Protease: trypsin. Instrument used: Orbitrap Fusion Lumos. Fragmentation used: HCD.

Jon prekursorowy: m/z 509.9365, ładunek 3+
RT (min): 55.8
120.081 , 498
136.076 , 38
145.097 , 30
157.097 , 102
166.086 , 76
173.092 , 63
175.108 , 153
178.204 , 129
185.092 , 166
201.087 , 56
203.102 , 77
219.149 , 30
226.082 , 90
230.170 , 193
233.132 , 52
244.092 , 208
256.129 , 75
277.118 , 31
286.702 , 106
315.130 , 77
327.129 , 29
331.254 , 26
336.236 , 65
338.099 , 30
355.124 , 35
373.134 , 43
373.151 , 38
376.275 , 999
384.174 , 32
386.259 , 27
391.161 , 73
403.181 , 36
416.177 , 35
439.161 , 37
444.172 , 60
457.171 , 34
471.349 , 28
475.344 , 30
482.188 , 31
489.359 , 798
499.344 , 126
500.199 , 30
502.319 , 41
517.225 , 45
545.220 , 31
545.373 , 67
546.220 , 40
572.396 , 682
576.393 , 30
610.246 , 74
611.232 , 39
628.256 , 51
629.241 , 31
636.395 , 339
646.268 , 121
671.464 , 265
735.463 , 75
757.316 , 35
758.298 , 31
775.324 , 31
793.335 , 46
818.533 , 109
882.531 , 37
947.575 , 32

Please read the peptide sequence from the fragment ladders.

The 3+ precursor at m/z 509.9365 corresponds to a neutral mass of 1526.788 Da.

y ladder (C-terminus first), start = water + proton (19.018):
y1 376.275: +357.257 = K(+229.16)
y2 489.359: +113.084 = L/I
y3 636.395: +147.036 = M(+15.99)
y4 735.463: +99.068 = V
y5 882.531: +147.068 = F
Last y ion to MH+: 645.26 = a gap, left open

b series, N-terminal end first, starting from the mass of a proton (1.007):
b2 203.102: +202.095 = possibly A + M, or T + T
b4 403.181: +200.079 = possibly A + E
b5 517.225: +114.044 = N
b6 646.268: +129.043 = E
b7 793.335: +147.067 = F

Partial sequence: (202.095 Da)(200.079 Da)NEFVM[Oxidation]LK[TMT6plex]. Leu and Ile weigh the same, so both are written L.

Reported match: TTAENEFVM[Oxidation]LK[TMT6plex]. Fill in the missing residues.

- TT: calculated 202.095, observed 202.095
- AE: calculated 200.080, observed 200.079
Calculated mass 1526.785 Da; observed 1526.788 Da.

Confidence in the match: 0.99
Identified fragments: y1 = 376.275, y2 = 489.359, y3-CH4SO = 572.396, imm F = 120.081, y3 = 636.395, y4-CH4SO = 671.464, internal EN = 244.092, cleaved tag = 230.170, b2-H2O = 185.092, a2 = 175.108, b6 = 646.268, y5-CH4SO = 818.533, internal EN-H2O = 226.082, internal AEN = 315.130, b2 = 203.102, b3-H2O = 256.129, y4 = 735.463, internal NEF = 391.161, internal TA = 173.092, internal AENE = 444.172, internal AE = 201.087, b6-H2O = 628.256, b7 = 793.335, b5 = 517.225, internal ENE = 373.134, internal NEF-H2O = 373.151, y5 = 882.531, b4 = 403.181, internal ENE-H2O = 355.124, internal TAEN = 416.177, y6-CH4SO = 947.575, b6-NH3 = 629.241, internal EF = 277.118, b7-H2O = 775.324, b5-NH3 = 500.199, internal TA-CO = 145.097, y2-H2O = 471.349